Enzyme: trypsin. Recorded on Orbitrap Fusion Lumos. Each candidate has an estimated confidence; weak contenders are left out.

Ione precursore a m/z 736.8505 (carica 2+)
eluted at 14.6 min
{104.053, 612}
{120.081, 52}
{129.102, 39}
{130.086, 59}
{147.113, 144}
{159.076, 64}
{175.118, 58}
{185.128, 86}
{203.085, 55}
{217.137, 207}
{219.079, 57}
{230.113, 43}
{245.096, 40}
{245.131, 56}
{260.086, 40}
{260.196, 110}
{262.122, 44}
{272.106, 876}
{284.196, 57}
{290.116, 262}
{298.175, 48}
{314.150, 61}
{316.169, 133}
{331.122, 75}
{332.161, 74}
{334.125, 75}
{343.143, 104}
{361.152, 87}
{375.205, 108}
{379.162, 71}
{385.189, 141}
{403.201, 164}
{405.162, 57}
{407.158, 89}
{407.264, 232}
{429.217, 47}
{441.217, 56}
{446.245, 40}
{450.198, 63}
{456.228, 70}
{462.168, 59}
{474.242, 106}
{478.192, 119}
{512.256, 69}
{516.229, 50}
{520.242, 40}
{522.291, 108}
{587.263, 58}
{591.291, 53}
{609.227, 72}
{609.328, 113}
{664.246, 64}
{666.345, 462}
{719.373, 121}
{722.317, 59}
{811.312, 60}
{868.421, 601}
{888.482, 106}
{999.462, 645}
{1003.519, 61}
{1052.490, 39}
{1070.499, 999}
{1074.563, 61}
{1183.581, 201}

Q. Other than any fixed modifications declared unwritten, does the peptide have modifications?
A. No modification to report.

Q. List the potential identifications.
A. ASMIAMMAGSDFIK
Probability correct: 0.99

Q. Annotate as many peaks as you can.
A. 1070.499 y10, 272.106 b3-H2O, 999.462 y9, 104.053 imm(M), 868.421 y8, 666.345 y6, 290.116 b3, 407.264 y3, 217.137 internal MI-CO, 1183.581 y11, 403.201 b4, 147.113 y1, 385.189 b4-H2O, 316.169 internal MIA, 719.373 y7-H2O, 609.328 y5, 260.196 y2, 375.205 a4, 522.291 y4, 474.242 b5, 407.158 internal GSDF, 185.128 internal IA, 334.125 internal AMM, 331.122 internal AGSD, 332.161 internal SMI, 456.228 b5-H2O, 159.076 b2, 314.150 internal SMI-H2O, 130.086 y1-NH3, 587.263 b6-H2O, 219.079 internal SM, 405.162 internal AMMA, 245.131 internal MI, 203.085 internal AM, 120.081 imm(F), 262.122 a3, 260.086 internal GSD, 446.245 a5, 129.102 y1-H2O, 1052.490 y10-H2O

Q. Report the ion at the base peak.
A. m/z 1070.499 corresponds to y10, i.e. the last 10 residues (AMMAGSDFIK), charge 1+.

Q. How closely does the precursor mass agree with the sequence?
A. The expected m/z is 736.8509, making the error -0.6 ppm.

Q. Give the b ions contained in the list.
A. b2, b3, b4 and b5.

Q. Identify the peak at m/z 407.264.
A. The peak at m/z 407.264 comes from y3, that is, the last 3 residues (FIK), charge 1+.